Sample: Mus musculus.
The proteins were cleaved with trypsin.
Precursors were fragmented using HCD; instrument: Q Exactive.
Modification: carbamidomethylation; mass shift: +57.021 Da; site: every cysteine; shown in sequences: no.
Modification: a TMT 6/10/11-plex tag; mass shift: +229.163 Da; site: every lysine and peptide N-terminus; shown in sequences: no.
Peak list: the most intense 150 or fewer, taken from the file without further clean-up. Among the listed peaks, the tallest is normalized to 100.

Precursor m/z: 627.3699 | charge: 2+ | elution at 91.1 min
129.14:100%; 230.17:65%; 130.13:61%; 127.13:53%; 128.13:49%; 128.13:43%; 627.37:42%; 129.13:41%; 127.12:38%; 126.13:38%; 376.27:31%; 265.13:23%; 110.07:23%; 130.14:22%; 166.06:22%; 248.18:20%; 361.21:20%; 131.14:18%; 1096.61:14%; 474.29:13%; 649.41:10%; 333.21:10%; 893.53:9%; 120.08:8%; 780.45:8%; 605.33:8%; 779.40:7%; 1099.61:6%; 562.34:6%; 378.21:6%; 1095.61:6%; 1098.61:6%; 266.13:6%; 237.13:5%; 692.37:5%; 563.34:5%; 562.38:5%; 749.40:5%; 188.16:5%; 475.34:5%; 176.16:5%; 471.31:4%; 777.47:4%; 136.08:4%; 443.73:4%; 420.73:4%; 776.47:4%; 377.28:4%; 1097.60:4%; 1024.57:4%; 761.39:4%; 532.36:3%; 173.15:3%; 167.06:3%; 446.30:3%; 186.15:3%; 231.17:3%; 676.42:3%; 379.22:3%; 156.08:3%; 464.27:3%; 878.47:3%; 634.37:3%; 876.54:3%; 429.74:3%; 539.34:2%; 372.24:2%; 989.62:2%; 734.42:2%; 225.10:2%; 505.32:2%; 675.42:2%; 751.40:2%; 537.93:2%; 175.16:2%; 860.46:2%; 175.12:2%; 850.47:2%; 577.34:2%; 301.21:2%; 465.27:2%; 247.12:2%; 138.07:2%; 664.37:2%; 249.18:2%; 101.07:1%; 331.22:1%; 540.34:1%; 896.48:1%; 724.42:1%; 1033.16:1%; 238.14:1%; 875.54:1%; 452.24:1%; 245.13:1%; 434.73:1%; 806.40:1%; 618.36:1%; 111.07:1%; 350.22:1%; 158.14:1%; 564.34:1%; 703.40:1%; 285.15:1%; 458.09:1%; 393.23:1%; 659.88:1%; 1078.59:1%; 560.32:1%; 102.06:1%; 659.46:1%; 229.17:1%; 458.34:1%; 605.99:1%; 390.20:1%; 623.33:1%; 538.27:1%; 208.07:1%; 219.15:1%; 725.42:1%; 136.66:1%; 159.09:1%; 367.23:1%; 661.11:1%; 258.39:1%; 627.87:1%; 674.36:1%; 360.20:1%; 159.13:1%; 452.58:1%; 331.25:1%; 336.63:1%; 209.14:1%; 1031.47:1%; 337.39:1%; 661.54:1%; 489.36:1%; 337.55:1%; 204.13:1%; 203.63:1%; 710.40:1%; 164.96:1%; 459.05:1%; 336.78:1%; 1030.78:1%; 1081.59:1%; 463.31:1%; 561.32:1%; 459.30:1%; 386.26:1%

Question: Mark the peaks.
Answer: y1 +K 376.27, y2 +V 475.34, y3 +S 562.38, y4 +S 649.41, y5 +M 780.45, y6 +L 893.53, b1 +M 361.21, b2 +L 474.29, b3 +M 605.33, b4 +S 692.37, b5 +S 779.40, b6 +V 878.47, b4-H2O 674.36, b5-H2O 761.39, b6-H2O 860.46, a1 333.21, a2 446.30, a3 577.34, a4 664.37, a5 751.40, a6 850.47, prec-H2O²⁺ 618.36, prec²⁺ 627.37, tag ion 230.17, reporter ion 126.13, reporter ion 127.12, reporter ion 127.13, reporter ion 128.13, reporter ion 128.13, reporter ion 129.13, reporter ion 129.14, reporter ion 130.13, reporter ion 130.14, reporter ion 131.14, tag ion isotope 231.17, y1 isotope 377.28, prec²⁺ isotope 627.87

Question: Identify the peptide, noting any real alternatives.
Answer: MLMSSVK
How sure: 99%